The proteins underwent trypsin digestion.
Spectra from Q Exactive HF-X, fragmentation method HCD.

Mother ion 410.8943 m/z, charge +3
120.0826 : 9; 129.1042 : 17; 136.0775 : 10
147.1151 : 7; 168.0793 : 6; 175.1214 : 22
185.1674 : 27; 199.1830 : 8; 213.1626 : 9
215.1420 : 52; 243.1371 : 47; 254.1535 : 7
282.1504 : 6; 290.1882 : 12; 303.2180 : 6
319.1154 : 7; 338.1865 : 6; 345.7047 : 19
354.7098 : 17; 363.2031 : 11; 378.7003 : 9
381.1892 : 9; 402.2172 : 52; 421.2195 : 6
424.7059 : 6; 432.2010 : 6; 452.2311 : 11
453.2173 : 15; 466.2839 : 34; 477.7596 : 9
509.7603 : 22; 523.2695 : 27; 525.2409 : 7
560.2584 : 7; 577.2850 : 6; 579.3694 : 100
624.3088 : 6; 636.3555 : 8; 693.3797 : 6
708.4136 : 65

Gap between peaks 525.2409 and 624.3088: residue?
Gap 99.0679: valine (V), residue mass 99.0684.

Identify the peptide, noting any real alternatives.
VLIGSHVSM[Oxidation]SGK
Probability: 0.85
Could also be: VLLGSHVSM[Oxidation]SGK, 0.10

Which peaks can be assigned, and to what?
y1-H2O	129.1042
y1	147.1151
a2	185.1674
b2	213.1626
y7++	381.1892
y9-CH4SO++	421.2195
y8++	424.7059
y9++	453.2173
y10-CH4SO++	477.7596
y10++	509.7603
y5	525.2409
y6	624.3088

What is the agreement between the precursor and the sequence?
Taking 410.8885 as the calculated m/z, the error equals +14.0 ppm.

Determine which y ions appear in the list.
y1, y5, y6, y7, y8, y9 and y10.

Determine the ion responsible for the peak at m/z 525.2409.
m/z 525.2409, ion y5, the last 5 residues (SMSGK), charge 1+.

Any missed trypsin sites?
No missed sites.